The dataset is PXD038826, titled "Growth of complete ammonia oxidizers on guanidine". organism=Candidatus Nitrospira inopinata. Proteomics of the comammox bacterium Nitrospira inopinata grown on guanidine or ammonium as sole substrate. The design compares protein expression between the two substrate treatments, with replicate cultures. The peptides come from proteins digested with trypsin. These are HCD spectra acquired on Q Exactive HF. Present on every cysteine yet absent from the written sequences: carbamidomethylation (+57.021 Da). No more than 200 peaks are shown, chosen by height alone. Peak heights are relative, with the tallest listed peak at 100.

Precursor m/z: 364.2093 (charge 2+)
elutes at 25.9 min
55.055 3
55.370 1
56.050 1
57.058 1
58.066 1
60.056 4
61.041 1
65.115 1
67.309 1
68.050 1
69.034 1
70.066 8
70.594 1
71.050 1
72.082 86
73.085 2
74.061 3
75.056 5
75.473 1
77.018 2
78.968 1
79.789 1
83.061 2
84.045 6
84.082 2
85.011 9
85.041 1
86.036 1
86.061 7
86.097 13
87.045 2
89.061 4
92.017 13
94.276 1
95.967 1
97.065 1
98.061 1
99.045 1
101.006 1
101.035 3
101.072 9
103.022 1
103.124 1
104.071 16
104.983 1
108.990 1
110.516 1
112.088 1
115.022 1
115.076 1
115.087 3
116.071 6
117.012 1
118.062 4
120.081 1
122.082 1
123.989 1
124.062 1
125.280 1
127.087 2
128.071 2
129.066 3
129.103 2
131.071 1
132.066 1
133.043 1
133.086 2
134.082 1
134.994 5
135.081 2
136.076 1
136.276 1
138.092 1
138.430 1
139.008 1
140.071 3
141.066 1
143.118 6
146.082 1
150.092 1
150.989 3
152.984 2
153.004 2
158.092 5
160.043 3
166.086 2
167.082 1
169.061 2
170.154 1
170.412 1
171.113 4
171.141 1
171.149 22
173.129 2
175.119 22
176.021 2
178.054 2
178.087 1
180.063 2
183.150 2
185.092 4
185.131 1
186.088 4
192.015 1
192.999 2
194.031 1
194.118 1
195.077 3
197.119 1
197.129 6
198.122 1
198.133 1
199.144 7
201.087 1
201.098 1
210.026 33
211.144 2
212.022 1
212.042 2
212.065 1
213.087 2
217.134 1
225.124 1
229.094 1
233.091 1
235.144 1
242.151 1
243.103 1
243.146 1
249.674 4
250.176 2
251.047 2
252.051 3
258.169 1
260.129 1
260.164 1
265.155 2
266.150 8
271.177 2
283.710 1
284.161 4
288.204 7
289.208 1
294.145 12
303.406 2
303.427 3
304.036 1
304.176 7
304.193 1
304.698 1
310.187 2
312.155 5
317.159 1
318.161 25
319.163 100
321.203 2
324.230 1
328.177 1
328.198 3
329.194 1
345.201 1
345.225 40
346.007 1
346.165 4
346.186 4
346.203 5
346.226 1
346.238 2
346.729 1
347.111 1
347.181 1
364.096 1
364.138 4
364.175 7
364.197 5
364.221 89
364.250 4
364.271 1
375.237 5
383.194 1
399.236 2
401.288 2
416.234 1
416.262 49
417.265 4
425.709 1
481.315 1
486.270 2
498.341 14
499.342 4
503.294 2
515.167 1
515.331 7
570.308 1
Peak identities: [(175.12, "y1"), (288.20, "y2"), (345.23, "y3"), (416.26, "y4"), (515.33, "y5"), (258.17, "y5^2+"), (213.09, "b2"), (312.16, "b3"), (383.19, "b4"), (158.09, "y1-NH3"), (271.18, "y2-NH3"), (328.20, "y3-NH3"), (399.24, "y4-NH3"), (195.08, "b2-H2O"), (294.15, "b3-H2O"), (84.05, "a1"), (185.09, "a2"), (284.16, "a3"), (242.15, "int AGL"), (72.08, "imm(V)"), (74.06, "imm(T)"), (86.10, "imm(L/I)"), (101.07, "imm(Q)"), (112.09, "imm(R-NH3)"), (73.09, "imm(V) isotope"), (289.21, "y2 isotope"), (417.27, "y4 isotope")]
Likeliest peptide: [-17.0265]-QTVAGLR
Chance of being right: 0.98
PTMs: cyclisation to pyroglutamate on the N-terminus | Chemical formula: C31H54N10O10 | Theoretical neutral mass: 726.4024 Da | Mass error: +2.2 ppm | Share of listed intensity explained: 32% | Backbone bonds with an ion: 5 of 6 | Neutral mass: 726.404 Da | Order not shown by the fragments: Q1-T2